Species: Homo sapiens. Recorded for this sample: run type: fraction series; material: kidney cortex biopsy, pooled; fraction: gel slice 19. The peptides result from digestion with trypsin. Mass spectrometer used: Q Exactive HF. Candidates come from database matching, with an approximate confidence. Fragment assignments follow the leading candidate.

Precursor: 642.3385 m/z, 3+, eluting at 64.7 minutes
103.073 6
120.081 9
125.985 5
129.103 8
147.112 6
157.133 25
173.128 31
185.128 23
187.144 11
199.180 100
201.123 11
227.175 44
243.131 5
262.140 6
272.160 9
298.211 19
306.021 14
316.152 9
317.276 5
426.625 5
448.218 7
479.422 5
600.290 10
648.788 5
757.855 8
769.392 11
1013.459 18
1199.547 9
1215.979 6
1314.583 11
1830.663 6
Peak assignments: {"y1 +K": 147.112, "y2 +S(fo)": 262.140, "y3 +W": 448.218, "y6 +HLA": 769.392, "y8 +ED": 1013.459, "y10 +SV": 1199.547, "y10^2+": 600.290, "y11 +D": 1314.583, "y13^2+ +SI": 757.855, "b2 +LI": 227.175, "b3 +A": 298.211, "y1-18": 129.103, "y11-18^2+": 648.788, "a2": 199.180, "int. IA-28": 157.133, "int. LS-28": 173.128, "int. IA": 185.128, "int. LS": 201.123, "int. ALS": 272.160}
Call: LIALSIDSVEDHLAWS(fo)K
Confidence: 90%
Close rivals: none
Molecular formula: C87H137N21O28 | Calculated mass: 1923.9942 Da | Error: -0.3 ppm | Intensity explained: 81% | Cleavages seen: 10 of 16 | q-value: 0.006 | Protein: Peroxiredoxin-6 (PRDX6, P30041) | Organism: Homo sapiens | Order taken from the database: S5-I6, S8-V9, E10-D11, H12-A14